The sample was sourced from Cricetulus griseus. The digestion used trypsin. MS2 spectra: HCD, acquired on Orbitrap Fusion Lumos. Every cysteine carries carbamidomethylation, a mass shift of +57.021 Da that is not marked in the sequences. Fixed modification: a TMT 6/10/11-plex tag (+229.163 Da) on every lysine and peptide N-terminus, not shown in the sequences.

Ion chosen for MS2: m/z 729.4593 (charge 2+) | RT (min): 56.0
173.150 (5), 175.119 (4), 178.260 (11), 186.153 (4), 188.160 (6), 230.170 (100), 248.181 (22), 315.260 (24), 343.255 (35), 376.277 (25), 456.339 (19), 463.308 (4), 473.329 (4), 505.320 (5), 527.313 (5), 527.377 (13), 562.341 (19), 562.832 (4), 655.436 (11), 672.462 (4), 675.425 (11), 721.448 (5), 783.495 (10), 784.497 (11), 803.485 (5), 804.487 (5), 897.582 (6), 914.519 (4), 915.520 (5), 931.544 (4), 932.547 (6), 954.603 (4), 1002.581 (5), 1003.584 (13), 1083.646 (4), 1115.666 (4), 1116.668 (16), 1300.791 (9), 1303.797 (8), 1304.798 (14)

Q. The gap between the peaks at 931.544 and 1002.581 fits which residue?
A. Here the gap is 71.037, a match for alanine (A) with its residue mass of 71.037.

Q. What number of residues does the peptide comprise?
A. Its length is 9 residues.

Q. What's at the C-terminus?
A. Lysine, symbol K.

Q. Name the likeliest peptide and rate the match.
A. ILAQQLGEK (firm, 99%)

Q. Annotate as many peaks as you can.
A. cleaved tag 230.170, a1 315.260, b1 343.255, y1 376.277, b2 456.339, y2 505.320, b3 527.377, y3 562.341, b4 655.436, y4 675.425, b5 783.495, y5 803.485, y6-NH3 914.519, y6 931.544, y7 1002.581, y8 1115.666

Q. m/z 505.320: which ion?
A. You are looking at y2 at m/z 505.320, which corresponds to the last 2 residues (EK), charge 1+.

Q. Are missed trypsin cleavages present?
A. Missed sites: 0.

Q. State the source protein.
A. Carbonyl reductase (NADPH) (CHO-CR, Q9JJN7), residues 207 to 215 (other genes whose proteins hold it: 1).

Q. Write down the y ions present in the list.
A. y1, y2, y3, y4, y5, y6, y7 and y8.